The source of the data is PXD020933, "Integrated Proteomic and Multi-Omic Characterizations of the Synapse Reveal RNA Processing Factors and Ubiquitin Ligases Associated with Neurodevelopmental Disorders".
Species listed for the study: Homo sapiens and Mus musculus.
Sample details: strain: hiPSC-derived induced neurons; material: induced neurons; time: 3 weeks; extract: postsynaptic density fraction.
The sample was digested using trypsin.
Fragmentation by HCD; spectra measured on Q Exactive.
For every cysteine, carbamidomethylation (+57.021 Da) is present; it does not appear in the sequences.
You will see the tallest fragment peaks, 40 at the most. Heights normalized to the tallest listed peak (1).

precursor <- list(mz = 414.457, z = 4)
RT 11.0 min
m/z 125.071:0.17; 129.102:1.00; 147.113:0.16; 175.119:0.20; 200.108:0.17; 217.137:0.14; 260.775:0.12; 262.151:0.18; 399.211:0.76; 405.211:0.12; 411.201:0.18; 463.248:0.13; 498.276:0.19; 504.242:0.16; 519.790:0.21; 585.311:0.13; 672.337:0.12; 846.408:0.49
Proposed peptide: KGGNAHMISSSSVHSR (prob. 90%)
Share of listed intensity explained: 55%; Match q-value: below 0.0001
Interpreted peaks: y(1) at 175.119; y(3)²⁺ at 200.108; y(2) at 262.151; y(3) at 399.211; b(8)²⁺ at 405.211; b(5)-NH3 at 411.201; y(4) at 498.276; y(5) at 585.311; y(6) at 672.337; y(8) at 846.408